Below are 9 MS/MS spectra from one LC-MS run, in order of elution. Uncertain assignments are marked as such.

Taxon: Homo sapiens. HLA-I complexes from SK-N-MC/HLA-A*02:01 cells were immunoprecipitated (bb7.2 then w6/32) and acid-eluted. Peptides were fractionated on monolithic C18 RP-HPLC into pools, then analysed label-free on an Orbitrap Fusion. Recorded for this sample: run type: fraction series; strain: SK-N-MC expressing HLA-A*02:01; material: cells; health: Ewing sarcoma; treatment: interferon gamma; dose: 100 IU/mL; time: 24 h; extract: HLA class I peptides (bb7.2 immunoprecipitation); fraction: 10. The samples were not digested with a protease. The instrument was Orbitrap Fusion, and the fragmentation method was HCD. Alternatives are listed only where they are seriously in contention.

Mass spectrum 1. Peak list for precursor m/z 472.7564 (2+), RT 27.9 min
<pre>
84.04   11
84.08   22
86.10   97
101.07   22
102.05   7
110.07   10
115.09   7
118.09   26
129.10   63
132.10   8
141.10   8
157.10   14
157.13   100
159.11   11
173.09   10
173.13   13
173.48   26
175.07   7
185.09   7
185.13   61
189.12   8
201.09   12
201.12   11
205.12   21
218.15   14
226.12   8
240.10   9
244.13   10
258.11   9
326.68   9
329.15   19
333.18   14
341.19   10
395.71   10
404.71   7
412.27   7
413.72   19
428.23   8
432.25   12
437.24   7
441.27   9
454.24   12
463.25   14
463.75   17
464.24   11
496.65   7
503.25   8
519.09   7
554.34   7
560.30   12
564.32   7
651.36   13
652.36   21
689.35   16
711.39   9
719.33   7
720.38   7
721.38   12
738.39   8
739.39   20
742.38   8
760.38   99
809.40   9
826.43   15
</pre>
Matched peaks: 218.15 [y2 +KA], 333.18 [y3 +D], 432.25 [y4 +V], 560.30 [y5 +Q], 689.35 [y6 +E], 760.38 [y7 +A], 437.24 [y8 2+ +I], 185.13 [b2 +AI], 428.23 [b8 2+], 201.12 [y2-NH3], 742.38 [y7-H2O], 157.13 [a2], 463.75 [precursor-H2O 2+], 464.24 [precursor-NH3 2+], 173.09 [int(AE-CO)], 201.09 [int(AE)], 240.10 [int(EQ-H2O)], 244.13 [int(DK)], 258.11 [int(EQ)], 329.15 [int(AEQ)], 84.04 [imm E-H2O], 84.08 [imm K-NH3], 86.10 [imm L/I], 101.07 [imm Q], 102.05 [imm E]
Interpretation: AIAEQVDKA [0.99]
Elemental formula: C40H69N11O15 | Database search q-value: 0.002 | Protein match: PALM2-AKAP2 fusion protein (PALM2AKAP2, Q9Y2D5)
Probably mixed in: SPRVPNSSV, 2+, precursor 471.75. Ions: 118.09 [y1], 185.09 [b2], 205.12 [y2], 341.19 [b3], 503.25 [y5], 651.36 [b6], 738.39 [b7]

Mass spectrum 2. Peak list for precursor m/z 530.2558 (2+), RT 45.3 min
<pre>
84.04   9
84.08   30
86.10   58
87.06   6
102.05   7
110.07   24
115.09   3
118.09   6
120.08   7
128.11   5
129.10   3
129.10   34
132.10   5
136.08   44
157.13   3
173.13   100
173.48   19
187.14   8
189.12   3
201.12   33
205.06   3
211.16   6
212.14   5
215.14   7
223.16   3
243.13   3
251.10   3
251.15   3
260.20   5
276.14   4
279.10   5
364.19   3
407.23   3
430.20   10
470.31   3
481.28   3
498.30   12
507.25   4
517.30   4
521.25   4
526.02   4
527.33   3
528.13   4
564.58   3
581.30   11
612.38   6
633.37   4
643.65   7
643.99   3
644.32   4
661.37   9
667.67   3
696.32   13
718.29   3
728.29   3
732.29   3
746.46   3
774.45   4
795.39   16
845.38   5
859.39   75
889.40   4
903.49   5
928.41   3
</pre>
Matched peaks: 132.10 [y1 +L], 260.20 [y2 +K], 407.23 [y3 +M(ox)], 581.30 [y5 +SS], 696.32 [y6 +D], 859.39 [y7 +Y], 430.20 [y7 2+], 201.12 [b2 +SI], 364.19 [b3 +Y], 928.41 [b8], 517.30 [y5-CH4SO], 795.39 [y7-CH4SO], 173.13 [a2], 521.25 [precursor-H2O 2+], 251.10 [int(YD-CO)], 276.14 [int(M(ox)K)], 279.10 [int(YD)], 84.08 [imm K-NH3], 86.10 [imm L/I], 136.08 [imm Y]
Interpretation: SIYDSSM(ox)KL [0.99]
Elemental formula: C45H74N10O17S | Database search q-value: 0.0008 | Protein match: DNA polymerase theta (POLQ, O75417)

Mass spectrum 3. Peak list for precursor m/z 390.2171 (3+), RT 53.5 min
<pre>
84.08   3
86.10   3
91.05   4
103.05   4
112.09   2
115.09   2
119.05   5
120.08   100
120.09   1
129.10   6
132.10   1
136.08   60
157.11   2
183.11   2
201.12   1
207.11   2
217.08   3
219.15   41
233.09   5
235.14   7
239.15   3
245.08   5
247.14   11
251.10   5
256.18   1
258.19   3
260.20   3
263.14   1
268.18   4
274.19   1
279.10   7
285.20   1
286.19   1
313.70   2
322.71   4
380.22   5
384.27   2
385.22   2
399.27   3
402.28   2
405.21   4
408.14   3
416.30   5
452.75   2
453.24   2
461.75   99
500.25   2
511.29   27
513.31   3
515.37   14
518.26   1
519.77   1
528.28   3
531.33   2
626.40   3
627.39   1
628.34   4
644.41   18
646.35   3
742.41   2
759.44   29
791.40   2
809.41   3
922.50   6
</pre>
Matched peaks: 132.10 [y1 +L], 260.20 [y2 +K], 416.30 [y3 +R], 515.37 [y4 +V], 258.19 [y4 2+], 644.41 [y5 +E], 322.71 [y5 2+], 759.44 [y6 +D], 380.22 [y6 2+], 922.50 [y7 +Y], 461.75 [y7 2+], 511.29 [y8 2+ +V], 247.14 [b2 +FV], 399.27 [y3-NH3], 626.40 [y5-H2O], 313.70 [y5-H2O 2+], 742.41 [y6-NH3], 452.75 [y7-H2O 2+], 453.24 [y7-NH3 2+], 219.15 [a2], 217.08 [int(DE-CO)], 235.14 [int(VY-CO)], 245.08 [int(DE)], 251.10 [int(YD-CO)], 256.18 [int(VR)], 263.14 [int(VY)], 279.10 [int(YD)], 285.20 [int(RK)], 384.27 [int(VRK)], 385.22 [int(EVR)], 408.14 [int(YDE)], 500.25 [int(DEVR)], 513.31 [int(EVRK)], 84.08 [imm K-NH3], 86.10 [imm L/I], 112.09 [imm R-NH3], 120.08 [imm F], 136.08 [imm Y]
Interpretation: FVYDEVRKL [0.99]
Elemental formula: C55H85N13O15 | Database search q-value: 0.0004 | Protein match: Sodium/potassium-transporting ATPase subunit alpha-1 (ATP1A1, P05023)

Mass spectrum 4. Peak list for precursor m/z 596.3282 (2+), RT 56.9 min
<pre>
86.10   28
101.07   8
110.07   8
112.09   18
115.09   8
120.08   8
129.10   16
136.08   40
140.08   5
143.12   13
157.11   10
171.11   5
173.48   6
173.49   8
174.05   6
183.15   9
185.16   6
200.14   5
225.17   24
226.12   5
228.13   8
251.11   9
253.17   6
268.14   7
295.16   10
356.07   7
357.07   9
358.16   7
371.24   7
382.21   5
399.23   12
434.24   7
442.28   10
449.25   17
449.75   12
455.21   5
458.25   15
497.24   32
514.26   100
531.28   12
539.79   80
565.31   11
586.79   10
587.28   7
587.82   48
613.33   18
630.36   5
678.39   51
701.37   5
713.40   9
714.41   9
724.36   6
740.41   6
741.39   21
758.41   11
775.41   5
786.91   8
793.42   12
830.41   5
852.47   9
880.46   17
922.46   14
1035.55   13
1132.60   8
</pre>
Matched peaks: 295.16 [y2 +YL], 678.39 [y5 +VQR], 793.42 [y6 +D], 922.46 [y7 +E], 1035.55 [y8 +L], 399.23 [b3 +RLE], 514.26 [b4 +D], 613.33 [b5 +V], 741.39 [b6 +Q], 449.25 [b7 2+ +R], 434.24 [y3-NH3], 775.41 [y6-H2O], 253.17 [b2-NH3], 382.21 [b3-NH3], 497.24 [b4-NH3], 724.36 [b6-NH3], 880.46 [b7-NH3], 371.24 [a3], 713.40 [a6], 587.82 [precursor-NH3 2+], 200.14 [int(VQ-CO)], 228.13 [int(VQ)], 358.16 [int(LED)], 86.10 [imm L/I], 101.07 [imm Q], 112.09 [imm R-NH3], 136.08 [imm Y]
Interpretation: RLEDVQRYL [0.99]
Elemental formula: C52H86N16O16 | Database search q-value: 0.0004 | Protein match: Guanine nucleotide-binding protein subunit alpha-12 (GNA12, Q03113)

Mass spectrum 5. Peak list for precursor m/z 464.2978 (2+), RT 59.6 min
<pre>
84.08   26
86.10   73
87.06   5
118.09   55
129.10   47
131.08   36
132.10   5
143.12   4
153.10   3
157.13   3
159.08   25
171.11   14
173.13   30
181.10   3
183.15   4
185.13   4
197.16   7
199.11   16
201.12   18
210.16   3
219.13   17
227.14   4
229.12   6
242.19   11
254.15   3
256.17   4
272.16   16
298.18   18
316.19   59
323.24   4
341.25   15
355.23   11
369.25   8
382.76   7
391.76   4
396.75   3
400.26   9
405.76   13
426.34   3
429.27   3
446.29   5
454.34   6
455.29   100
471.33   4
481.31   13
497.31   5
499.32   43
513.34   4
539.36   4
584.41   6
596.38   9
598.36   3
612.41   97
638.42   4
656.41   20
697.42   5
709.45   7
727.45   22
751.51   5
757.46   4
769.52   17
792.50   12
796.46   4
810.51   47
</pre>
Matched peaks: 118.09 [y1 +V], 219.13 [y2 +T], 316.19 [y3 +P], 429.27 [y4 +I], 769.52 [y7 +IKV], 159.08 [b2 +SA], 272.16 [b3 +I], 400.26 [b4 +K], 499.32 [b5 +V], 612.41 [b6 +I], 709.45 [b7 +P], 355.23 [b7 2+], 810.51 [b8 +T], 405.76 [b8 2+], 201.12 [y2-H2O], 298.18 [y3-H2O], 638.42 [y6-H2O], 751.51 [y7-H2O], 254.15 [b3-H2O], 481.31 [b5-H2O], 792.50 [b8-H2O], 396.75 [b8-H2O 2+], 131.08 [a2], 471.33 [a5], 584.41 [a6], 455.29 [precursor-H2O 2+], 157.13 [int(AI-CO)], 171.11 [int(PT-CO)], 181.10 [int(PT-H2O)], 185.13 [int(AI)], 199.11 [int(PT)], 242.19 [int(IK)], 341.25 [int(IKV)], 454.34 [int(IKVI)], 84.08 [imm K-NH3], 86.10 [imm L/I]
Interpretation: SAIKVIPTV [0.99]
Elemental formula: C43H78N10O12 | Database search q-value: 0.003 | Protein match: Indoleamine 2,3-dioxygenase 1 (IDO1, P14902)

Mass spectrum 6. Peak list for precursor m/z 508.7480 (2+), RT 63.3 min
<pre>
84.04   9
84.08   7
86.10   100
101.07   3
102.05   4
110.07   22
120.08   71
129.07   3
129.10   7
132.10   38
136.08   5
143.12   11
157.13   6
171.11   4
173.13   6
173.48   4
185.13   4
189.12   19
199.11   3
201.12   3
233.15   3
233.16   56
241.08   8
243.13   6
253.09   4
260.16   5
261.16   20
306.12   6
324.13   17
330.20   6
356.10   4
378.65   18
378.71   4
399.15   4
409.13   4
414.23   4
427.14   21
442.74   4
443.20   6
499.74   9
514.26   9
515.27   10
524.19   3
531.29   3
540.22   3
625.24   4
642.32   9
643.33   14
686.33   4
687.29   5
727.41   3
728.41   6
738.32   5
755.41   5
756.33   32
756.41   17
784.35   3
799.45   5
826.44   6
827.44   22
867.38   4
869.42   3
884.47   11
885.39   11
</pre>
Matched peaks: 132.10 [y1 +L], 233.15 [y2 +T], 330.20 [y3 +P], 756.33 [y7], 869.42 [y8 +I], 261.16 [b2 +FI], 687.29 [b6], 784.35 [b7 +P], 885.39 [b8 +T], 443.20 [b8 2+], 738.32 [y7-H2O], 867.38 [b8-H2O], 233.16 [a2], 499.74 [precursor-H2O 2+], 157.13 [int(IA-CO)], 171.11 [int(PT-CO)], 185.13 [int(IA)], 199.11 [int(PT)], 241.08 [int(HC)], 253.09 [int(DH)], 324.13 [int(ADH)], 356.10 [int(DHC)], 427.14 [int(ADHC)], 86.10 [imm L/I], 110.07 [imm H], 120.08 [imm F]
Interpretation: FIADHCPTL [0.99]
Elemental formula: C46H69N11O13S | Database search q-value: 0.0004 | Protein match: COP9 signalosome complex subunit 1 (GPS1, Q13098)
Probably mixed in: RLEDQLAGL, 2+, precursor 507.78. Ions: 189.12 [y2], 260.16 [y3], 514.26 [b4], 642.32 [b5], 755.41 [b6], 826.44 [b7]

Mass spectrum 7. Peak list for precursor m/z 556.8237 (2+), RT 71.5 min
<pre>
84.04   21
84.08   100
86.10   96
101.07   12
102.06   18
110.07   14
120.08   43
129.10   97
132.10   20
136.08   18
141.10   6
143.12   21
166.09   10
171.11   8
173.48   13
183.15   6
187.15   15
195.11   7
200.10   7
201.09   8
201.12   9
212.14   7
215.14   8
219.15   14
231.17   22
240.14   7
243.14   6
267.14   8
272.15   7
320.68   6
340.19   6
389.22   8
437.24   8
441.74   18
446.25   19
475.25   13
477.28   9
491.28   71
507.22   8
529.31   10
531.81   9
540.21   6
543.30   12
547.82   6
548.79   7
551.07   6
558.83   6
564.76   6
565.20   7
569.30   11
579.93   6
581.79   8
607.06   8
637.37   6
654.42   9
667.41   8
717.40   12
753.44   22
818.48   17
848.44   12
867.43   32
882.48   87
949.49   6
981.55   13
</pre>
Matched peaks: 132.10 [y1 +L], 231.17 [y2 +V], 667.41 [y6], 389.22 [b3 +KM(ox)L], 446.25 [b4 +G], 543.30 [b5 +P], 272.15 [b5 2+], 320.68 [b6 2+ +P], 753.44 [b7 +L], 882.48 [b8 +E], 441.74 [b8 2+], 981.55 [b9 +V], 491.28 [b9 2+], 212.14 [b2-CH4SO], 818.48 [b8-CH4SO], 547.82 [precursor-H2O 2+], 340.19 [int(PLE)], 437.24 [int(PPLE)], 84.04 [imm E-H2O], 84.08 [imm K-NH3], 86.10 [imm L/I], 102.06 [imm E]
Interpretation: KM(ox)LGPPLEVL [0.99]
Elemental formula: C51H89N11O14S | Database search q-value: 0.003 | Protein match: Serine/threonine-protein kinase greatwall (MASTL, Q96GX5)

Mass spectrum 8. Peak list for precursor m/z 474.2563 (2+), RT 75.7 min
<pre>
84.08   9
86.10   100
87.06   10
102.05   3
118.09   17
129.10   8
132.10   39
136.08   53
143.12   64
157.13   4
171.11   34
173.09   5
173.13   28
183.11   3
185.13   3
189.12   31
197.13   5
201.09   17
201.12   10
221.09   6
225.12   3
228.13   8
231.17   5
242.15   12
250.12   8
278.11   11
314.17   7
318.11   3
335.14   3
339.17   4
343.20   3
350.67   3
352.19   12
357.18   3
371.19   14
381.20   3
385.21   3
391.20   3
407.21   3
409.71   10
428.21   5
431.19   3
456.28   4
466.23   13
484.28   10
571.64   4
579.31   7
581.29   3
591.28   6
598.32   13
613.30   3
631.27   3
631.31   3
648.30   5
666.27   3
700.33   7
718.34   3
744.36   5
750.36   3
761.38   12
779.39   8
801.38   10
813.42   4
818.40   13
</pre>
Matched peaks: 118.09 [y1 +V], 231.17 [y2 +L], 201.12 [b2 +SI], 183.11 [b2-H2O], 173.13 [a2], 86.10 [imm L/I], 87.06 [imm N]
Interpretation: SIDSNISLV [0.35] / ALGDSLTTAV [0.30]
More than one sequence is compatible with the scan.
Probably mixed in: AVAELNYGL, 2+, precursor 475.25. Ions: 132.10 [y1], 171.11 [b2], 189.12 [y2], 242.15 [b3], 352.19 [y3], 371.19 [b4], 466.23 [y4], 484.28 [b5], 579.31 [y5], 598.32 [b6], 761.38 [b7], 779.39 [y7], 818.40 [b8]

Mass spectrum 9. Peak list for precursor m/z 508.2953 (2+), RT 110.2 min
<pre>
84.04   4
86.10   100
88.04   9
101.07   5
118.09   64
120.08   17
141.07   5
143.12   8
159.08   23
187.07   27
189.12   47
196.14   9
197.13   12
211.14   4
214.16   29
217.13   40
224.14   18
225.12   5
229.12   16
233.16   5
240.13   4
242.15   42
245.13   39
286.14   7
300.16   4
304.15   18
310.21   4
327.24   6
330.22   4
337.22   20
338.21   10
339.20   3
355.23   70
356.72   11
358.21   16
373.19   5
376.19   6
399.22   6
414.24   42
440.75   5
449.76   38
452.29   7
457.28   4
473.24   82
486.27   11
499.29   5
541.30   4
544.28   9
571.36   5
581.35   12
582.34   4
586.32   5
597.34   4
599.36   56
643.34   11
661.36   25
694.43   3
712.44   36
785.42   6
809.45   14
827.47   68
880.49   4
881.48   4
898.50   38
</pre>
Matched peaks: 118.09 [y1 +V], 189.12 [y2 +A], 304.15 [y3 +D], 661.36 [y6 +PFI], 242.15 [b2 +QL], 355.23 [b3 +I], 452.29 [b4 +P], 599.36 [b5 +F], 712.44 [b6 +I], 827.47 [b7 +D], 898.50 [b8 +A], 286.14 [y3-H2O], 399.22 [y4-H2O], 643.34 [y6-H2O], 224.14 [b2-H2O], 225.12 [b2-NH3], 337.22 [b3-H2O], 338.21 [b3-NH3], 581.35 [b5-H2O], 694.43 [b6-H2O], 809.45 [b7-H2O], 880.49 [b8-H2O], 881.48 [b8-NH3], 101.07 [a1], 214.16 [a2], 327.24 [a3], 571.36 [a5], 499.29 [precursor-H2O 2+], 159.08 [int(DA-CO)], 187.07 [int(DA)], 211.14 [int(IP)], 217.13 [int(PF-CO)], 229.12 [int(ID)], 245.13 [int(PF)], 300.16 [int(IDA)], 358.21 [int(IPF)], 376.19 [int(FID)], 473.24 [int(PFID)], 544.28 [int(PFIDA)], 84.04 [imm Q-NH3], 86.10 [imm L/I], 88.04 [imm D], 120.08 [imm F]
Interpretation: QLIPFIDAV [0.99]
Elemental formula: C49H78N10O13 | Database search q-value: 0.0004 | Protein match: E3 ubiquitin-protein ligase listerin (LTN1, O94822)